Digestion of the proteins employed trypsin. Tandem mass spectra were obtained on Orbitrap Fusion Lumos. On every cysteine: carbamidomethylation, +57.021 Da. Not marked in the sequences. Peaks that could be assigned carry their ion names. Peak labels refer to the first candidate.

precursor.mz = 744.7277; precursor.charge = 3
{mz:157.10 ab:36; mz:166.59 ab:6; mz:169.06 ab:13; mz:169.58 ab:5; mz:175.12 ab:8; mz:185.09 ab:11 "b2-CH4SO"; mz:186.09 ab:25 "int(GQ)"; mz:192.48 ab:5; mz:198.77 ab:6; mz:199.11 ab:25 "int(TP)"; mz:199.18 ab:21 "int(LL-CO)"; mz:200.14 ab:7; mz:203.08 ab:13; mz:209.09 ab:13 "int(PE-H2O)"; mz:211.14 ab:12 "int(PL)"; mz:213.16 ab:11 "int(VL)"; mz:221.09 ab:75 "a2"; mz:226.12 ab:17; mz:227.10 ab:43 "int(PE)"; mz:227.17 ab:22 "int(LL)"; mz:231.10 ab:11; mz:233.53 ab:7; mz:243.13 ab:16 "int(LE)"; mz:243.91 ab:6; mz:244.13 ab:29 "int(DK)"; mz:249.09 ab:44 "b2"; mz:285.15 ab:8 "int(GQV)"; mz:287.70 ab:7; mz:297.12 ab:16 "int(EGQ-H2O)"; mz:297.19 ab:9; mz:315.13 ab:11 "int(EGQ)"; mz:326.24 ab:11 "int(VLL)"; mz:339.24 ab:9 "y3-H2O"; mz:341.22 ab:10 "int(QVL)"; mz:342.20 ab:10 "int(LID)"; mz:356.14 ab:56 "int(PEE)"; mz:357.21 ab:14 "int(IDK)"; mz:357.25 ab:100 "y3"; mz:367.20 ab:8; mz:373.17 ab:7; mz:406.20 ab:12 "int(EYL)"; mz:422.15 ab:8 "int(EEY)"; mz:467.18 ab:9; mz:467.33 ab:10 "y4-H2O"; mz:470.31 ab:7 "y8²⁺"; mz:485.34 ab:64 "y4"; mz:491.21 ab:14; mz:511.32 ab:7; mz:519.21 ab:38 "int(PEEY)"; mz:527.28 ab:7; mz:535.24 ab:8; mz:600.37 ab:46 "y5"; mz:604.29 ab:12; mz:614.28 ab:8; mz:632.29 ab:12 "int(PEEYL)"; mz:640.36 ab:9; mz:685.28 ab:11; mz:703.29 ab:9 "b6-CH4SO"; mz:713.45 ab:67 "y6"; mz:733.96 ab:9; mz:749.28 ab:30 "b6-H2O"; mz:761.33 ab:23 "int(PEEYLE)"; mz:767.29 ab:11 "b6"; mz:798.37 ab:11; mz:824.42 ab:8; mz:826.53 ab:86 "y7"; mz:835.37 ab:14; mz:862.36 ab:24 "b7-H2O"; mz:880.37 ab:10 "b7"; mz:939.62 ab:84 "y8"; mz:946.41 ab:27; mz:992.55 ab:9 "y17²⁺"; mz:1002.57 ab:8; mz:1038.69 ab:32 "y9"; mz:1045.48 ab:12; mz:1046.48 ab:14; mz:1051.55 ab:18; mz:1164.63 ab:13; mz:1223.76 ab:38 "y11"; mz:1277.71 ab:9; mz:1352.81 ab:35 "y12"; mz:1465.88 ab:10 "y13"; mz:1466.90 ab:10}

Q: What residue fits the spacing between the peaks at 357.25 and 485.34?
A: Between the peaks lies a gap of 128.09, matching lysine (K), for which the residue mass is 128.09.

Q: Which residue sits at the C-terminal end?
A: Lysine, symbol K.

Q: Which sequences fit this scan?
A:
1. M[+15.9949]TPEEYLEGQVLLIDKPLK [99%]

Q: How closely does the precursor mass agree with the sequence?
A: Error -6.6 ppm vs. calculated m/z 744.7326.

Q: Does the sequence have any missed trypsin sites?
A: None present.

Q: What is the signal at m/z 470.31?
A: The annotation at m/z 470.31 is y8²⁺, which stands for the last 8 residues (LLIDKPLK), charge 2+.